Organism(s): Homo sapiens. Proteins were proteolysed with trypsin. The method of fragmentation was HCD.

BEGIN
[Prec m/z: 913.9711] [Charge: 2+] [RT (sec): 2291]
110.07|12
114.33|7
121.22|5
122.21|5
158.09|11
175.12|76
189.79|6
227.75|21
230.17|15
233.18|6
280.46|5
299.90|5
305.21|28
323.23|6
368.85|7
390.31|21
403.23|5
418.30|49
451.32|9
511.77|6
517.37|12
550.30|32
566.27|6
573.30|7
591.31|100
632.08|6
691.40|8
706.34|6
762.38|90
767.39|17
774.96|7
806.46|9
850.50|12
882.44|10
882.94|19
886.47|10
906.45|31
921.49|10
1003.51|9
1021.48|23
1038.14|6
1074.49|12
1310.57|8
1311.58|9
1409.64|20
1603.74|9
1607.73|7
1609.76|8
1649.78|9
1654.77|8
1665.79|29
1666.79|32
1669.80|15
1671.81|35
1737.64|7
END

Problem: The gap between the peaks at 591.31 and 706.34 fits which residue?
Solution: The interval measures 115.03 and matches aspartate (D), residue mass 115.03.

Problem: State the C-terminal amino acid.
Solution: That is arginine (R).

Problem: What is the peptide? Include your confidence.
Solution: (tmtpro)-IVSSDDTVDSTIDR
Estimated confidence: secure

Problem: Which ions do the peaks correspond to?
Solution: 158.09 y1-NH3 | 175.12 y1 | 305.21 whole tag | 390.31 a1 | 403.23 y3 | 418.30 b1 | 517.37 b2 | 573.30 y5-H2O | 591.31 y5 | 706.34 y6 | 806.46 b5 | 906.45 y8 | 921.49 b6 | 1021.48 y9 | 1310.57 y12 | 1311.58 y12 M+1 | 1409.64 y13

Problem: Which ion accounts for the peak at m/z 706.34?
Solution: m/z 706.34 is labelled y6, which refers to the last 6 residues (DSTIDR), charge 1+.